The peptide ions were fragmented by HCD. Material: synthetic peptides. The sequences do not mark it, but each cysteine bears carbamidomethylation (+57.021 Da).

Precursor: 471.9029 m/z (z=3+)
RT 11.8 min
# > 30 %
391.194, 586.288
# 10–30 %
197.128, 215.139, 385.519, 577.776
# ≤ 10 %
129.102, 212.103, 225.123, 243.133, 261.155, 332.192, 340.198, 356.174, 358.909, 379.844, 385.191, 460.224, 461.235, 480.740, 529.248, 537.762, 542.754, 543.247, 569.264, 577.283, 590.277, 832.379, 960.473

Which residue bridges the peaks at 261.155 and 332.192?
The difference is 71.037, which corresponds to alanine (A), residue mass 71.037.

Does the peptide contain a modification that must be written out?
None to report.

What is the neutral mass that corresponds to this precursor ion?
1412.687 Da, from (m/z − 1.00728) × 3.

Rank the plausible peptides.
ELPNKNQEEAGGK
Match probability: 0.99
Competing matches: none in contention

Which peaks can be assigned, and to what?
261.16 = y3+ +GGK, 332.19 = y4+ +A, 461.24 = y5+ +E, 590.28 = y6+ +E, 832.38 = y8+ +NQ, 960.47 = y9+ +K, 480.74 = y9++, 537.76 = y10++ +N, 586.29 = y11++ +P, 391.19 = y11+++, 243.13 = b2+ +EL, 577.28 = b10++, 129.10 = y1-H2O+, 529.25 = y10-NH3++, 577.78 = y11-NH3++, 225.12 = b2-H2O+, 215.14 = a2+, 212.10 = internal PN, 340.20 = internal PNK